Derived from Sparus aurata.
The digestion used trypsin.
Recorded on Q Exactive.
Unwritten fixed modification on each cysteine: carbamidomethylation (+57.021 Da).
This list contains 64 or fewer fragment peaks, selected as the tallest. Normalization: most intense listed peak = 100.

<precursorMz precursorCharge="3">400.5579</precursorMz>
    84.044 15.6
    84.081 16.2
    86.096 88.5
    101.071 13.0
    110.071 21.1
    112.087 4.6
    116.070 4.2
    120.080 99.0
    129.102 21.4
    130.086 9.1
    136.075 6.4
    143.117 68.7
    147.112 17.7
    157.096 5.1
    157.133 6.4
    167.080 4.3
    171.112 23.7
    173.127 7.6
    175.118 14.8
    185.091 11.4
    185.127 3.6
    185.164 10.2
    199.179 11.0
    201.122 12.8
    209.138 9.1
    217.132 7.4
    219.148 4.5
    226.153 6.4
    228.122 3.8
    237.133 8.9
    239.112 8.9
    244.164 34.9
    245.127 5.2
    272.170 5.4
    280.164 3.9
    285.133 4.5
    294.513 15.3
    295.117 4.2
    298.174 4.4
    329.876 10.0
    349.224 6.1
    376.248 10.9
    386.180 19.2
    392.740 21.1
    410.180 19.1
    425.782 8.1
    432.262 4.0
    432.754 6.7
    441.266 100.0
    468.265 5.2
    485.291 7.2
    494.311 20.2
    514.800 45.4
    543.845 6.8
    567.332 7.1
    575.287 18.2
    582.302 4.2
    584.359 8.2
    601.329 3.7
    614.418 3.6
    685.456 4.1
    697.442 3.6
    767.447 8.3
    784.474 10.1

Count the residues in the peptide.
A total of 10 residues.

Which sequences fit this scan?
  THFPVQFVPK	99%

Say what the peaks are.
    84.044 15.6 imm Q-NH3
    84.081 16.2 imm K-NH3
    86.096 88.5 unknown
    101.071 13.0 imm Q
    110.071 21.1 imm H
    112.087 4.6 unknown
    116.070 4.2 unknown
    120.080 99.0 imm F
    129.102 21.4 y1-H2O
    130.086 9.1 y1-NH3
    136.075 6.4 unknown
    143.117 68.7 unknown
    147.112 17.7 y1
    157.096 5.1 unknown
    157.133 6.4 unknown
    167.080 4.3 unknown
    171.112 23.7 unknown
    173.127 7.6 unknown
    175.118 14.8 unknown
    185.091 11.4 unknown
    185.127 3.6 unknown
    185.164 10.2 unknown
    199.179 11.0 unknown
    201.122 12.8 unknown
    209.138 9.1 unknown
    217.132 7.4 unknown
    219.148 4.5 unknown
    226.153 6.4 y2-H2O
    228.122 3.8 unknown
    237.133 8.9 unknown
    239.112 8.9 b2
    244.164 34.9 y2
    245.127 5.2 unknown
    272.170 5.4 unknown
    280.164 3.9 unknown
    285.133 4.5 unknown
    294.513 15.3 unknown
    295.117 4.2 unknown
    298.174 4.4 unknown
    329.876 10.0 unknown
    349.224 6.1 unknown
    376.248 10.9 unknown
    386.180 19.2 b3
    392.740 21.1 unknown
    410.180 19.1 unknown
    425.782 8.1 unknown
    432.262 4.0 unknown
    432.754 6.7 unknown
    441.266 100.0 unknown
    468.265 5.2 unknown
    485.291 7.2 unknown
    494.311 20.2 unknown
    514.800 45.4 unknown
    543.845 6.8 unknown
    567.332 7.1 unknown
    575.287 18.2 unknown
    582.302 4.2 b5
    584.359 8.2 unknown
    601.329 3.7 y5-NH3
    614.418 3.6 unknown
    685.456 4.1 unknown
    697.442 3.6 unknown
    767.447 8.3 unknown
    784.474 10.1 unknown

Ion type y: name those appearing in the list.
y1 and y2.

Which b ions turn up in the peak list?
b2, b3 and b5.

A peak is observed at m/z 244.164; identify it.
m/z 244.164 = y2; the last 2 residues (PK), charge 1+.